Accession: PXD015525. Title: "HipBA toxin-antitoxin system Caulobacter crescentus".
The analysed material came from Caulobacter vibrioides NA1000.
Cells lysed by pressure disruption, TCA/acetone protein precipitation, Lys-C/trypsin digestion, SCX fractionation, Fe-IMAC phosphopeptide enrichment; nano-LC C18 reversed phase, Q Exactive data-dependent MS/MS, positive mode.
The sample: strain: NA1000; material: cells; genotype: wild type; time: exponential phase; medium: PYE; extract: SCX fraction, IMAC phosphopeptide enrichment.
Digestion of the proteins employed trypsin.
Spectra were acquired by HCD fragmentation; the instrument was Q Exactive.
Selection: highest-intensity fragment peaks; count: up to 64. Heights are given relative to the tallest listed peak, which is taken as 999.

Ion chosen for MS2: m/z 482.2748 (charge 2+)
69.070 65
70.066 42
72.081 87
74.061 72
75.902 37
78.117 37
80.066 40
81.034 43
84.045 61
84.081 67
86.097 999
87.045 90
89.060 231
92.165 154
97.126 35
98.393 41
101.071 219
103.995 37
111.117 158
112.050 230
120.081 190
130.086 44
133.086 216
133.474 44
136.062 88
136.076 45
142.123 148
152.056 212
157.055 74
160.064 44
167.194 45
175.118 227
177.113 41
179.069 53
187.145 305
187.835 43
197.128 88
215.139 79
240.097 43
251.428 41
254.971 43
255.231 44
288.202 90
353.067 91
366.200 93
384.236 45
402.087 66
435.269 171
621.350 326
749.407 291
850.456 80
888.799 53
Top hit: LTQWFLR
Estimated probability: 99%
Mods: none
Calculated mass: 962.5338 Da
Precursor error: +1.3 ppm
Share of listed intensity explained: 52%
Bonds covered: 6 of 6
From protein: Leucine--tRNA ligase (leuS, B8GW27)
Species: Caulobacter vibrioides
Precursor neutral mass: 962.535 Da
Stretches of unproven order: none
Interpreted peaks:
74.061,immonium T
84.045,immonium Q-NH3
86.097,immonium L/I
101.071,immonium Q
120.081,immonium F
175.118,y1
187.145,a2
197.128,b2-H2O
215.139,b2
288.202,y2
435.269,y3
621.350,y4
749.407,y5
850.456,y6